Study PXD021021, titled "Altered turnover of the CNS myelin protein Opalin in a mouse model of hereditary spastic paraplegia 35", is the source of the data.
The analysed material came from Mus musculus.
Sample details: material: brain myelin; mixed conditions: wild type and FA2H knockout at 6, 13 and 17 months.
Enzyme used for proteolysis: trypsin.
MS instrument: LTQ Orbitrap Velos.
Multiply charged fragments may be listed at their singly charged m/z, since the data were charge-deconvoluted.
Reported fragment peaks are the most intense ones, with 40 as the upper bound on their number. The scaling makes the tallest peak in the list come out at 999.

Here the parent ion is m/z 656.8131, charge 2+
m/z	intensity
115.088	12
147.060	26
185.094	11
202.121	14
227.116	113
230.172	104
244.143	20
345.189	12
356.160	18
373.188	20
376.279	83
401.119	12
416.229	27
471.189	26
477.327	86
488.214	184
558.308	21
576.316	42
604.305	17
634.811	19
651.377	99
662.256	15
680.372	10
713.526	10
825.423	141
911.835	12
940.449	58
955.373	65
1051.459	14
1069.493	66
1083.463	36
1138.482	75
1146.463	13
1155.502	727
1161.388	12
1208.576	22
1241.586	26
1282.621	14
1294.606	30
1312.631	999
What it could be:
- SREDC[Propionamide]C[Propionamide]TK[TMT6plex], 99%
PTMs: propionamide on C5, propionamide on C6 and a TMT 6/10/11-plex tag on K8; Monoisotopic mass: 1311.6114 Da; Error: +0.2 ppm; Protein: Isoform 2 of Neuronal membrane glycoprotein M6-b (Gpm6b, P35803-2); Protein positions: 297-304; Organism: Mus musculus; Measured neutral mass: 1311.612 Da; Order not fixed by the main ion series: S1-R2
Marked peaks: 227.116 [b(2)-NH3]; 230.172 [whole tag]; 244.143 [b(2)]; 345.189 [a(3)]; 356.160 [b(3)-NH3]; 373.188 [b(3)]; 376.279 [y(1)]; 471.189 [b(4)-NH3]; 477.327 [y(2)]; 488.214 [b(4)]; 604.305 [y(7)-H2O++]; 651.377 [y(3)]; 662.256 [b(5)]; 825.423 [y(4)]; 940.449 [y(5)]; 1069.493 [y(6)]; 1208.576 [y(7)-NH3]; 1312.631 [prec]